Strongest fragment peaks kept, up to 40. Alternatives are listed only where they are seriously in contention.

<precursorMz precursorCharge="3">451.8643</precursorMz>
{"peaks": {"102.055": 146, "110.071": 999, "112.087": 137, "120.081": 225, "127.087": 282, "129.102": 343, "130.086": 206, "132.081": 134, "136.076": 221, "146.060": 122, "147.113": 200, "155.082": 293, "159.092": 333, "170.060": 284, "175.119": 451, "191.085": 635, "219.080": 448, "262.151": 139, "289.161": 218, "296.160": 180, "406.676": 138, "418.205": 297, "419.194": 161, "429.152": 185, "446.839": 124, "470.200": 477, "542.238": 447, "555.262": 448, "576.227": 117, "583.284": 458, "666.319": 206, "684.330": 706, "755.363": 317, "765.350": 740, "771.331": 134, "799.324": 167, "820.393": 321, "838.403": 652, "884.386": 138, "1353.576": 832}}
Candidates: {"C(+39.99)ERLPC(+57.02)HENR": "70%"}
Marked peaks: {"Imm-E": 102.055, "Imm-H": 110.071, "Imm-R-NH3": 112.087, "y1": 175.119, "y2": 289.161, "y6++": 406.676, "y3": 418.205, "b3": 429.152, "b4": 542.238, "y4": 555.262, "a6": 771.331, "b6": 799.324, "parent": 1353.576}

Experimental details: The sample originates from Homo sapiens. Experimental condition: material: cerebrospinal fluid. The protease used was trypsin. Acquired on Q Exactive. Fragment m/z values are singly charged equivalents where a charge could be assigned, and as recorded otherwise.